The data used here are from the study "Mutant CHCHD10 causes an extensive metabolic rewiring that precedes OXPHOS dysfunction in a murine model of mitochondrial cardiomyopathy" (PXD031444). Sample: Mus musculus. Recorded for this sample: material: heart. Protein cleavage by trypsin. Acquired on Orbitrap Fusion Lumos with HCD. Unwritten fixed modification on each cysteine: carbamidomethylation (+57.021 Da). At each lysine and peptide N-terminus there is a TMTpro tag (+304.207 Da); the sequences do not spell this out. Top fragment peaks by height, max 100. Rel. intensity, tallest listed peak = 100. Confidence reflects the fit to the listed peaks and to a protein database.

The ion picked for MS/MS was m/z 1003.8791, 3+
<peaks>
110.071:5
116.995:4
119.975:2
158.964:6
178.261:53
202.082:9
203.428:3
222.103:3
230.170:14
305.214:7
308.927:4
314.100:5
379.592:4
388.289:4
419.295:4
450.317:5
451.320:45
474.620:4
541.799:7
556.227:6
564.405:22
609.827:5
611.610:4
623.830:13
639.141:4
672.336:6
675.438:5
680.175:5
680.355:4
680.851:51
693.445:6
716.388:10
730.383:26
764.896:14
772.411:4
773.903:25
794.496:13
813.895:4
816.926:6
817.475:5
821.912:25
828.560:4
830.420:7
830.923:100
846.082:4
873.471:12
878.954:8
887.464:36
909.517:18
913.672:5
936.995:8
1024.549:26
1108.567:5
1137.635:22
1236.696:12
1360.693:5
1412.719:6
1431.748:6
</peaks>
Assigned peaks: 451.320 = y(1), 564.405 = y(2), 693.445 = y(3), 794.496 = y(4), 909.517 = y(5), 1024.549 = y(6), 1137.635 = y(7), 1236.696 = y(8), 623.830 = b(7)(2+), 1360.693 = b(8), 680.851 = b(8)(2+), 730.383 = b(9)(2+), 773.903 = b(10)(2+), 830.923 = b(11)(2+), 887.464 = b(12)(2+), 936.995 = b(13)(2+), 1108.567 = b(16)(2+), 675.438 = y(3)-18, 672.336 = b(8)-17(2+), 764.896 = b(10)-18(2+), 821.912 = b(11)-18(2+), 878.954 = b(12)-17(2+), 202.082 = int. SN, 305.214 = tag ion
Best hit: WRVENQENVSNLVIDDTELK, 0.99
Chemical formula: C119[13C]14H215N31[15N]4O43; Calculated monoisotopic mass: 3008.6064 Da; Share of listed intensity explained: 69%; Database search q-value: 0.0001; Taxon: Mus musculus; Residues whose order the peaks leave open: W1-E7